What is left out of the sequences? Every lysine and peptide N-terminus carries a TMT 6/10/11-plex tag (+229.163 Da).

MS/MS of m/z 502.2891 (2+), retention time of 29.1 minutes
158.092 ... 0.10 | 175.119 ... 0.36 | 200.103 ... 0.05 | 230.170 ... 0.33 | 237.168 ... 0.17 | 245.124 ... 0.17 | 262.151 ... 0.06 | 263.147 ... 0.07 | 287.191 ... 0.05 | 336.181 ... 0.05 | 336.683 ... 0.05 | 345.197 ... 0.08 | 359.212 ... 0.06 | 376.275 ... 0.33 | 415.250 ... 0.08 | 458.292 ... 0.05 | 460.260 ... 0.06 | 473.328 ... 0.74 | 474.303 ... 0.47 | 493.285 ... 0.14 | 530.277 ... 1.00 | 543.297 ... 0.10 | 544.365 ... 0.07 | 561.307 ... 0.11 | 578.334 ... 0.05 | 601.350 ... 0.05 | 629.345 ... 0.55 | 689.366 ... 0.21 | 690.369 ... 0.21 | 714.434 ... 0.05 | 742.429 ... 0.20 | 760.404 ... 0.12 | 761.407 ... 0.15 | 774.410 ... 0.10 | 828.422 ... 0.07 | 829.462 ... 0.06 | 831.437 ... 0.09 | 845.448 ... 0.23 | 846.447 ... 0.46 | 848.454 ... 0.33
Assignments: 175.119 -> y1; 262.151 -> y2; 474.303 -> y4; 287.191 -> b1; 415.250 -> b2; 530.277 -> b3; 629.345 -> b4; 742.429 -> b5; 829.462 -> b6; 158.092 -> y1-NH3; 245.124 -> y2-NH3; 601.350 -> a4; 714.434 -> a5; 493.285 -> precursor-H2O²⁺; 230.170 -> intact tag
Suggested sequence: GQDVISR
P(correct): 99%
Formula: C39[13C]4H75N12[15N]O14
Calculated monoisotopic mass: 1002.5661 Da
Mass error: -2.4 ppm
Bond coverage: 6 of 6
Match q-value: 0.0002
Protein's organism: Drosophila melanogaster
Observed mass: 1002.564 Da

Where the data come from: Sample origin: Drosophila melanogaster. The sample: run type: fraction series; strain: w1118; material: thorax (skeletal muscle), male; mixed conditions: age 1 week and 8 weeks; fraction: 5. The peptides result from digestion with trypsin. Which instrument and fragmentation? Orbitrap Fusion and HCD.